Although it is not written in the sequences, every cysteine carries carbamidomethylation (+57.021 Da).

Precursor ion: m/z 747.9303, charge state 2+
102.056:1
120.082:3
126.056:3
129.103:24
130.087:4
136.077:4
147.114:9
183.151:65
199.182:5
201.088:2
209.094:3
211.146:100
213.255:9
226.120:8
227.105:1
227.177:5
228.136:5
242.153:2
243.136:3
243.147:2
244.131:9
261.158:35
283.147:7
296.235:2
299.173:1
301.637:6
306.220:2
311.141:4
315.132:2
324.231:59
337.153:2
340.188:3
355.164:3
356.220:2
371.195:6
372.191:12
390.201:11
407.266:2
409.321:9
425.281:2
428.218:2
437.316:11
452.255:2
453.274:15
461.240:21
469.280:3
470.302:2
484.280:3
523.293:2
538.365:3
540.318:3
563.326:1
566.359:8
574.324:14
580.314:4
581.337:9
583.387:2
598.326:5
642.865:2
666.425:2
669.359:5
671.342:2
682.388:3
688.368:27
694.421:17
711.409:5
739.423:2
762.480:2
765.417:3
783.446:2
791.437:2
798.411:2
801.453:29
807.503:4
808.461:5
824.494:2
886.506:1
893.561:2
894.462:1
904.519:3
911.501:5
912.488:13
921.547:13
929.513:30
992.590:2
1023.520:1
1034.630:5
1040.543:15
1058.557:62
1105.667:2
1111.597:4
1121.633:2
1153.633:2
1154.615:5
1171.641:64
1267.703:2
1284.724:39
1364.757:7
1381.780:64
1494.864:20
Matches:
#1 LPLLEQLNLAENK | very strong, 99%
Mods: none
Chemical formula: C67H115N17O21
Precursor mass error: +0.5 ppm
Intensity explained: 88%
Bond coverage: 12 of 12
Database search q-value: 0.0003
Labelled peaks: {"imm(E)": 102.056, "y1-H2O": 129.103, "y1-NH3": 130.087, "y1": 147.114, "a2": 183.151, "int(LL-CO)": 199.182, "int(AE)": 201.088, "b2": 211.146, "int(LL)": 227.177, "int(LN)": 228.136, "int(QL)": 242.153, "int(LE)": 243.136, "y2-H2O": 243.147, "y2-NH3": 244.131, "y2": 261.158, "a3": 296.235, "int(NLA)": 299.173, "b3-H2O": 306.220, "int(AEN)": 315.132, "b3": 324.231, "int(LLE)": 356.220, "int(LEQ)": 371.195, "y3-H2O": 372.191, "y3": 390.201, "a4": 409.321, "int(NLAE)": 428.218, "b4": 437.316, "int(PLLE)": 453.274, "y4": 461.240, "int(QLNL)": 469.280, "int(LLEQ)": 484.280, "a5": 538.365, "b5": 566.359, "y5": 574.324, "int(PLLEQ)": 581.337, "y11^2": 642.865, "a6": 666.425, "y6-NH3": 671.342, "y12-H2O^2": 682.388, "y6": 688.368, "b6": 694.421, "precursor-NH3^2": 739.423, "y7-H2O": 783.446, "y7": 801.453, "b7": 807.503, "b8-NH3": 904.519, "y8-H2O": 911.501, "y8-NH3": 912.488, "b8": 921.547, "y8": 929.513, "b9": 1034.630, "y9-H2O": 1040.543, "y9": 1058.557, "b10": 1105.667, "y10-H2O": 1153.633, "y10-NH3": 1154.615, "y10": 1171.641, "y11-NH3": 1267.703, "y11": 1284.724, "y12-NH3": 1364.757, "y12": 1381.780, "precursor": 1494.864}

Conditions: Biological source: Xenopus laevis. Experimental condition: material: calvaria bone (frontoparietal); time: stage NF60 (metamorphic tadpole). Protein cleavage by trypsin. Which instrument? Q Exactive HF-X. Multiply charged fragments may be listed at their singly charged m/z, since the data were charge-deconvoluted.